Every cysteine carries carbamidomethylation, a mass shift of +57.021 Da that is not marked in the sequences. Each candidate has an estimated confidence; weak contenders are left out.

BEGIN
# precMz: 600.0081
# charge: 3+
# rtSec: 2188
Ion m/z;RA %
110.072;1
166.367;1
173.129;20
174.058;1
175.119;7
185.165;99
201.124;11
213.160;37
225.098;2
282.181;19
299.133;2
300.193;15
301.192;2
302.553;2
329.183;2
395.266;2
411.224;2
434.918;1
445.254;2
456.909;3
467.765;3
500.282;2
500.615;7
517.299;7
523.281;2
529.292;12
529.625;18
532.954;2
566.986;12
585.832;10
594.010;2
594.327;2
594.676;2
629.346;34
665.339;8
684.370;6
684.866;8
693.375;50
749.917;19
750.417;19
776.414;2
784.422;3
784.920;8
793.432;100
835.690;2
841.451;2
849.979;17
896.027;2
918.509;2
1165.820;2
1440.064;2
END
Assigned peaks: 793.432 [y14^2], 185.165 [a2], 693.375 [y12^2], 213.160 [b2], 629.346 [y11^2], 173.129 [int(LS-CO)], 750.417 [y13^2 iso1], 749.917 [y13^2], 282.181 [b3-H2O], 529.625 [y14^3 iso1], 849.979 [y15^2], 300.193 [b3], 566.986 [y15^3], 529.292 [y14^3], 201.124 [int(LS)], 585.832 [y10^2], 784.920 [y14-NH3^2], 684.866 [y12-NH3^2], 665.339 [y6], 517.299 [y9^2], 175.119 [y1], 684.370 [y12-H2O^2], 784.422 [y14-H2O^2], 467.765 [y8^2], 500.282 [y13^3], 225.098 [int(SH)], 445.254 [y4], 411.224 [y7^2], 594.010 [p-H2O^3], 395.266 [b4-H2O], 329.183 [int(SIQ)], 110.072 [immonium H]
Possible sequences:
  VLSIQSHVIRGYVGNR (prob. 99%)
Modified residues: none; Elemental formula: C79H132N26O22; Mass error: +0.8 ppm; Backbone bonds with an ion: 12 of 15; Precursor neutral mass: 1797.002 Da; Order not fixed by the main ion series: G11-Y12, V13-N15

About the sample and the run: This one is from Homo sapiens. Digestion protease: trypsin. Ions fragmented via HCD.